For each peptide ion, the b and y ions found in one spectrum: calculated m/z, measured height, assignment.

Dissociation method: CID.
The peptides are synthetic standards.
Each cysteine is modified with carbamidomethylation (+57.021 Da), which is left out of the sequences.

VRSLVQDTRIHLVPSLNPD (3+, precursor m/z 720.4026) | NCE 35
picco 231.098 int. 649 [y2]
picco 256.177 int. 20 [b2]
picco 342.214 int. 21 [b6 2+]
picco 343.209 int. 12 [b3]
picco 345.140 int. 154 [y3]
picco 399.727 int. 12 [b7 2+]
picco 450.251 int. 19 [b8 2+]
picco 456.293 int. 22 [b4]
picco 458.225 int. 54 [y4]
picco 496.264 int. 43 [y9 2+]
picco 528.301 int. 77 [b9 2+]
picco 545.257 int. 64 [y5]
picco 555.361 int. 35 [b5]
picco 584.844 int. 137 [b10 2+]
picco 630.857 int. 67 [y11 2+]
picco 642.309 int. 1139 [y6]
picco 653.373 int. 820 [b11 2+]
picco 681.380 int. 863 [y12 2+]
picco 683.420 int. 133 [b6]
picco 709.915 int. 395 [b12 2+]
picco 738.894 int. 76 [y13 2+]
picco 741.378 int. 146 [y7]
picco 759.449 int. 4622 [b13 2+]
picco 798.447 int. 867 [b7]
picco 802.923 int. 75 [y14 2+]
picco 807.976 int. 113 [b14 2+]
picco 851.492 int. 228 [b15 2+]
picco 852.457 int. 93 [y15 2+]
picco 854.462 int. 65 [y8]
picco 899.495 int. 181 [b8]
picco 908.034 int. 919 [b16 2+]
picco 952.515 int. 100 [y17 2+]
picco 965.055 int. 10000 [b17 2+]
picco 991.521 int. 53 [y9]
picco 1013.581 int. 51 [b18 2+]
picco 1030.566 int. 78 [y18 2+]
picco 1055.596 int. 15 [b9]
picco 1104.605 int. 15 [y10]
picco 1168.680 int. 12 [b10]
picco 1305.739 int. 9 [b11]
picco 1418.823 int. 2 [b12]

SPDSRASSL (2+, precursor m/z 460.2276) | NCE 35
picco 132.102 int. 215 [y1]
picco 185.092 int. 1361 [b2]
picco 219.134 int. 2245 [y2]
picco 267.156 int. 45 [y5 2+]
picco 272.130 int. 36 [b5 2+]
picco 300.119 int. 1241 [b3]
picco 306.166 int. 409 [y3]
picco 307.648 int. 487 [b6 2+]
picco 310.672 int. 29 [y6 2+]
picco 351.164 int. 739 [b7 2+]
picco 368.185 int. 805 [y7 2+]
picco 377.203 int. 981 [y4]
picco 387.151 int. 474 [b4]
picco 394.680 int. 2993 [b8 2+]
picco 416.712 int. 10000 [y8 2+]
picco 533.304 int. 508 [y5]
picco 543.252 int. 1292 [b5]
picco 614.289 int. 1415 [b6]
picco 620.336 int. 2146 [y6]
picco 701.321 int. 3252 [b7]
picco 735.363 int. 5107 [y7]
picco 788.353 int. 1895 [b8]
picco 832.416 int. 156 [y8]

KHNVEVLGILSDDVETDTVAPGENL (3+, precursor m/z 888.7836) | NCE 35
picco 266.161 int. 8 [b2]
picco 354.195 int. 16 [b6 2+]
picco 375.187 int. 13 [y3]
picco 380.204 int. 14 [b3]
picco 410.737 int. 62 [b7 2+]
picco 432.209 int. 18 [y4]
picco 439.248 int. 41 [b8 2+]
picco 479.272 int. 29 [b4]
picco 495.790 int. 635 [b9 2+]
picco 529.262 int. 2502 [y5]
picco 552.332 int. 199 [b10 2+]
picco 595.848 int. 64 [b11 2+]
picco 600.299 int. 1016 [y6]
picco 608.315 int. 37 [b5]
picco 653.362 int. 65 [b12 2+]
picco 699.367 int. 33 [y7]
picco 707.383 int. 138 [b6]
picco 710.875 int. 96 [b13 2+]
picco 760.409 int. 307 [b14 2+]
picco 800.415 int. 61 [y8]
picco 820.468 int. 134 [b7]
picco 824.931 int. 183 [b15 2+]
picco 875.455 int. 159 [b16 2+]
picco 877.489 int. 287 [b8]
picco 915.442 int. 37 [y9]
picco 932.968 int. 173 [b17 2+]
picco 983.492 int. 205 [b18 2+]
picco 990.573 int. 212 [b9]
picco 1016.490 int. 90 [y10]
picco 1033.026 int. 2639 [b19 2+]
picco 1068.545 int. 10000 [b20 2+]
picco 1103.657 int. 45 [b10]
picco 1117.071 int. 94 [b21 2+]
picco 1145.532 int. 173 [y11]
picco 1145.582 int. 173 [b22 2+]
picco 1190.689 int. 23 [b11]
picco 1210.103 int. 1309 [b23 2+]
picco 1244.600 int. 17 [y12]
picco 1267.125 int. 615 [b24 2+]
picco 1305.716 int. 8 [b12]
picco 1359.627 int. 23 [y13]
picco 1420.743 int. 11 [b13]
picco 1474.654 int. 24 [y14]
picco 1519.812 int. 7 [b14]
picco 1561.686 int. 100 [y15]
picco 1648.854 int. 3 [b15]
picco 1674.771 int. 183 [y16]
picco 1787.854 int. 2 [y17]
picco 1844.876 int. 9 [y18]
picco 1864.929 int. 2 [b17]

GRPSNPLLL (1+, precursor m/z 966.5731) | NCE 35
picco 398.215 int. 322 [b4]
picco 455.323 int. 2142 [y4]
picco 512.258 int. 4673 [b5]
picco 569.366 int. 148 [y5]
picco 609.310 int. 274 [b6]
picco 722.394 int. 1523 [b7]
picco 753.451 int. 3115 [y7]
picco 835.478 int. 10000 [b8]
picco 909.552 int. 382 [y8]

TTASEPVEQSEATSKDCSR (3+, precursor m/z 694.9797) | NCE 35
picco 203.103 int. 135 [b2]
picco 262.151 int. 12 [y2]
picco 269.108 int. 1 [y4 2+]
picco 274.140 int. 75 [b3]
picco 333.155 int. 32 [y5 2+]
picco 361.172 int. 80 [b4]
picco 376.671 int. 6 [y6 2+]
picco 422.182 int. 107 [y3]
picco 427.195 int. 53 [y7 2+]
picco 462.714 int. 102 [y8 2+]
picco 490.214 int. 506 [b5]
picco 527.235 int. 24 [y9 2+]
picco 537.209 int. 66 [y4]
picco 570.751 int. 89 [y10 2+]
picco 587.267 int. 17 [b6]
picco 634.780 int. 89 [y11 2+]
picco 686.336 int. 93 [b7]
picco 748.836 int. 109 [y13 2+]
picco 752.336 int. 23 [y6]
picco 797.362 int. 10000 [y14 2+]
picco 815.378 int. 33 [b8]
picco 831.379 int. 32 [b16 2+]
picco 853.383 int. 276 [y7]
picco 861.884 int. 1500 [y15 2+]
picco 905.400 int. 4304 [y16 2+]
picco 924.420 int. 32 [y8]
picco 940.918 int. 9287 [y17 2+]
picco 943.437 int. 140 [b9]
picco 954.910 int. 3 [b18 2+]
picco 1030.469 int. 6 [b10]
picco 1053.463 int. 14 [y9]
picco 1159.511 int. 12 [b11]
picco 1230.548 int. 5 [b12]
picco 1268.554 int. 6 [y11]
picco 1331.596 int. 5 [b13]
picco 1397.596 int. 2 [y12]
picco 1418.628 int. 2 [b14]

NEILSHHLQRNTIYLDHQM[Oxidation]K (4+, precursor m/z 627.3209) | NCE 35
picco 187.093 int. 34 [y4 3+]
picco 244.093 int. 1111 [b2]
picco 263.130 int. 39 [y6 3+]
picco 277.808 int. 14 [b7 3+]
picco 280.136 int. 738 [y4 2+]
picco 294.148 int. 253 [y2]
picco 315.503 int. 88 [b8 3+]
picco 337.650 int. 154 [y5 2+]
picco 355.180 int. 129 [y8 3+]
picco 357.177 int. 1389 [b3]
picco 358.189 int. 320 [b9 3+]
picco 388.862 int. 31 [y9 3+]
picco 394.192 int. 106 [y6 2+]
picco 410.223 int. 38 [b10 3+]
picco 416.209 int. 91 [b7 2+]
picco 422.207 int. 161 [y3]
picco 426.876 int. 37 [y10 3+]
picco 448.237 int. 29 [b11 3+]
picco 470.261 int. 273 [b4]
picco 472.751 int. 179 [b8 2+]
picco 475.724 int. 428 [y7 2+]
picco 478.910 int. 142 [y11 3+]
picco 481.920 int. 233 [b12 3+]
picco 519.615 int. 400 [b13 3+]
picco 521.596 int. 208 [y12 3+]
picco 532.266 int. 113 [y8 2+]
picco 536.780 int. 129 [b9 2+]
picco 557.293 int. 157 [b5]
picco 559.266 int. 1366 [y4]
picco 559.291 int. 1366 [y13 3+]
picco 573.969 int. 873 [b14 3+]
picco 582.790 int. 182 [y9 2+]
picco 604.977 int. 385 [y14 3+]
picco 611.664 int. 4365 [b15 3+]
picco 639.811 int. 156 [y10 2+]
picco 650.664 int. 2064 [y15 3+]
picco 671.852 int. 67 [b11 2+]
picco 674.293 int. 1276 [y5]
picco 679.674 int. 2524 [y16 3+]
picco 694.352 int. 93 [b6]
picco 695.692 int. 270 [b17 3+]
picco 717.862 int. 10000 [y11 2+]
picco 722.376 int. 322 [b12 2+]
picco 778.918 int. 470 [b13 2+]
picco 787.377 int. 883 [y6]
picco 787.390 int. 883 [b19 3+]
picco 798.078 int. 1146 [y19 3+]
picco 831.411 int. 144 [b7]
picco 860.450 int. 830 [b14 2+]
picco 906.962 int. 593 [y14 2+]
picco 916.992 int. 46 [b15 2+]
picco 944.495 int. 83 [b8]
picco 950.440 int. 671 [y7]
picco 975.492 int. 670 [y15 2+]
picco 1019.008 int. 179 [y16 2+]
picco 1043.035 int. 21 [b17 2+]
picco 1063.524 int. 54 [y8]
picco 1072.553 int. 38 [b9]
picco 1075.550 int. 89 [y17 2+]
picco 1164.572 int. 20 [y9]
picco 1278.615 int. 12 [y10]

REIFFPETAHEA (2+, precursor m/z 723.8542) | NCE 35
picco 219.098 int. 5 [y2]
picco 286.151 int. 83 [b2]
picco 329.146 int. 14 [y6 2+]
picco 356.156 int. 845 [y3]
picco 395.716 int. 18 [b6 2+]
picco 399.235 int. 195 [b3]
picco 427.194 int. 226 [y4]
picco 451.206 int. 22 [y8 2+]
picco 460.237 int. 54 [b7 2+]
picco 510.761 int. 178 [b8 2+]
picco 528.241 int. 616 [y5]
picco 546.280 int. 593 [b9 2+]
picco 546.303 int. 593 [b4]
picco 581.282 int. 19 [y10 2+]
picco 614.809 int. 4624 [b10 2+]
picco 657.284 int. 185 [y6]
picco 679.330 int. 10000 [b11 2+]
picco 693.372 int. 3459 [b5]
picco 754.337 int. 1908 [y7]
picco 790.425 int. 136 [b6]
picco 901.405 int. 300 [y8]
picco 919.467 int. 1296 [b7]
picco 1020.515 int. 592 [b8]
picco 1048.473 int. 203 [y9]
picco 1091.552 int. 3975 [b9]
picco 1161.557 int. 69 [y10]
picco 1228.611 int. 236 [b10]
picco 1290.600 int. 73 [y11]

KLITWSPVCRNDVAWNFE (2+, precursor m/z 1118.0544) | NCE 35
picco 355.270 int. 453 [b3]
picco 409.172 int. 279 [y3]
picco 456.318 int. 529 [b4]
picco 543.294 int. 202 [b9 2+]
picco 595.251 int. 2076 [y4]
picco 621.345 int. 160 [b10 2+]
picco 642.397 int. 1844 [b5]
picco 666.288 int. 865 [y5]
picco 678.366 int. 142 [b11 2+]
picco 705.317 int. 140 [y11 2+]
picco 729.429 int. 2323 [b6]
picco 735.880 int. 794 [b12 2+]
picco 753.843 int. 180 [y12 2+]
picco 765.357 int. 694 [y6]
picco 785.414 int. 1349 [b13 2+]
picco 797.359 int. 304 [y13 2+]
picco 826.482 int. 315 [b7]
picco 880.384 int. 414 [y7]
picco 913.972 int. 8188 [b15 2+]
picco 925.551 int. 1338 [b8]
picco 970.994 int. 10000 [b16 2+]
picco 994.427 int. 576 [y8]
picco 997.465 int. 387 [y16 2+]
picco 1044.528 int. 8062 [b17 2+]
picco 1085.581 int. 2290 [b9]
picco 1150.528 int. 823 [y9]
picco 1241.682 int. 672 [b10]
picco 1310.558 int. 1748 [y10]
picco 1355.725 int. 920 [b11]
picco 1409.627 int. 439 [y11]
picco 1470.752 int. 4883 [b12]
picco 1506.679 int. 8105 [y12]
picco 1569.821 int. 4778 [b13]
picco 1593.711 int. 6758 [y13]
picco 1640.858 int. 4727 [b14]
picco 1779.791 int. 1666 [y14]
picco 1826.937 int. 881 [b15]
picco 1880.839 int. 2194 [y15]
picco 1940.980 int. 62 [b16]
picco 1993.922 int. 281 [y16]

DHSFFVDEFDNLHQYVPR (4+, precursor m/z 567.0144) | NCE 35
picco 175.119 int. 66 [y1]
picco 186.124 int. 18 [y3 2+]
picco 244.100 int. 62 [b4 2+]
picco 253.093 int. 67 [b2]
picco 267.145 int. 30 [y6 3+]
picco 267.655 int. 30 [y4 2+]
picco 272.172 int. 363 [y2]
picco 304.840 int. 21 [y7 3+]
picco 317.635 int. 111 [b5 2+]
picco 331.685 int. 64 [y5 2+]
picco 340.125 int. 81 [b3]
picco 367.169 int. 2169 [b6 2+]
picco 371.240 int. 203 [y3]
picco 381.196 int. 80 [y9 3+]
picco 424.682 int. 964 [b7 2+]
picco 456.756 int. 843 [y7 2+]
picco 473.233 int. 736 [y11 3+]
picco 487.194 int. 321 [b4]
picco 489.204 int. 1819 [b8 2+]
picco 534.303 int. 529 [y4]
picco 535.232 int. 307 [b13 3+]
picco 562.738 int. 7 [b9 2+]
picco 571.291 int. 544 [y9 2+]
picco 620.251 int. 224 [b10 2+]
picco 632.273 int. 158 [b15 3+]
picco 634.262 int. 4016 [b5]
picco 642.644 int. 25 [y15 3+]
picco 644.825 int. 5820 [y10 2+]
picco 662.362 int. 710 [y5]
picco 665.295 int. 181 [b16 3+]
picco 671.655 int. 64 [y16 3+]
picco 677.273 int. 364 [b11 2+]
picco 697.646 int. 64 [b17 3+]
picco 709.347 int. 4065 [y11 2+]
picco 717.341 int. 45 [y17 3+]
picco 733.330 int. 3425 [b6]
picco 766.860 int. 10000 [y12 2+]
picco 799.421 int. 416 [y6]
picco 802.344 int. 72 [b13 2+]
picco 816.394 int. 446 [y13 2+]
picco 848.357 int. 938 [b7]
picco 866.374 int. 46 [b14 2+]
picco 912.505 int. 37 [y7]
picco 947.905 int. 19 [b15 2+]
picco 963.463 int. 12 [y15 2+]
picco 977.400 int. 858 [b8]
picco 997.439 int. 6 [b16 2+]
picco 1006.979 int. 10 [y16 2+]
picco 1026.548 int. 73 [y8]
picco 1075.508 int. 3 [y17 2+]
picco 1124.468 int. 5 [b9]
picco 1141.575 int. 3 [y9]
picco 1239.495 int. 6 [b10]